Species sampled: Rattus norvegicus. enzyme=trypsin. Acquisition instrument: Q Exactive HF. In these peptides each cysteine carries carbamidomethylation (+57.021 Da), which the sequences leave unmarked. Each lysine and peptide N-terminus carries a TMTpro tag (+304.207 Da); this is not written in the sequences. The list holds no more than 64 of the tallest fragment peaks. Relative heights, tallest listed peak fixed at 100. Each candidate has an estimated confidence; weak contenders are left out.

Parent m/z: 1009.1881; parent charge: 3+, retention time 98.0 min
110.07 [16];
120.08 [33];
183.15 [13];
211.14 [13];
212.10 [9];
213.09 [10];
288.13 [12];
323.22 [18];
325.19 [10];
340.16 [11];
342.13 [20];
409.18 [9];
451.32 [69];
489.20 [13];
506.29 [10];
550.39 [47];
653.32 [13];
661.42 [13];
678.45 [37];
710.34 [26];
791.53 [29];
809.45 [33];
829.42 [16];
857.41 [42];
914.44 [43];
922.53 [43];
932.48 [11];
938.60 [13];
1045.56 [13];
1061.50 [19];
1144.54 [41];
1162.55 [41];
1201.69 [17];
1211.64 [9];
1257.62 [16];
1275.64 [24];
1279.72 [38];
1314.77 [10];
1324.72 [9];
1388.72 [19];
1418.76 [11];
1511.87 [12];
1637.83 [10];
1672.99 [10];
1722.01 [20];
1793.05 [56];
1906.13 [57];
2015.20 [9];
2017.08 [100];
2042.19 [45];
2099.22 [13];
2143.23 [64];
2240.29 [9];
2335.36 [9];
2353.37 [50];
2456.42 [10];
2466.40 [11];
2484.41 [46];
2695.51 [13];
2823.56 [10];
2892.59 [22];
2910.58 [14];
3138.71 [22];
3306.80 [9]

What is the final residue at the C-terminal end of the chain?
Lysine [K].

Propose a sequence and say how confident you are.
SNM[Oxidation]GFGFTIIGGDEPDEFLQVK
Assignment confidence: almost certain

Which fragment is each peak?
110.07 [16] [unassigned];
120.08 [33] [imm. F];
183.15 [13] [unassigned];
211.14 [13] [unassigned];
212.10 [9] [unassigned];
213.09 [10] [unassigned];
288.13 [12] [unassigned];
323.22 [18] [unassigned];
325.19 [10] [unassigned];
340.16 [11] [unassigned];
342.13 [20] [int(DEP)];
409.18 [9] [unassigned];
451.32 [69] [y1];
489.20 [13] [int(PDEF)];
506.29 [10] [b2];
550.39 [47] [y2];
653.32 [13] [b3];
661.42 [13] [y3-NH3];
678.45 [37] [y3];
710.34 [26] [b4];
791.53 [29] [y4];
809.45 [33] [unassigned];
829.42 [16] [a5];
857.41 [42] [b5];
914.44 [43] [b6];
922.53 [43] [unassigned];
932.48 [11] [unassigned];
938.60 [13] [y5];
1045.56 [13] [unassigned];
1061.50 [19] [b7];
1144.54 [41] [b8-H2O];
1162.55 [41] [b8];
1201.69 [17] [unassigned];
1211.64 [9] [b9-CH4SO];
1257.62 [16] [b9-H2O];
1275.64 [24] [b9];
1279.72 [38] [y8];
1314.77 [10] [unassigned];
1324.72 [9] [b10-CH4SO];
1388.72 [19] [b10];
1418.76 [11] [unassigned];
1511.87 [12] [unassigned];
1637.83 [10] [y12];
1672.99 [10] [unassigned];
1722.01 [20] [unassigned];
1793.05 [56] [unassigned];
1906.13 [57] [unassigned];
2015.20 [9] [unassigned];
2017.08 [100] [unassigned];
2042.19 [45] [unassigned];
2099.22 [13] [unassigned];
2143.23 [64] [unassigned];
2240.29 [9] [unassigned];
2335.36 [9] [unassigned];
2353.37 [50] [unassigned];
2456.42 [10] [unassigned];
2466.40 [11] [unassigned];
2484.41 [46] [unassigned];
2695.51 [13] [unassigned];
2823.56 [10] [unassigned];
2892.59 [22] [unassigned];
2910.58 [14] [unassigned];
3138.71 [22] [unassigned];
3306.80 [9] [unassigned]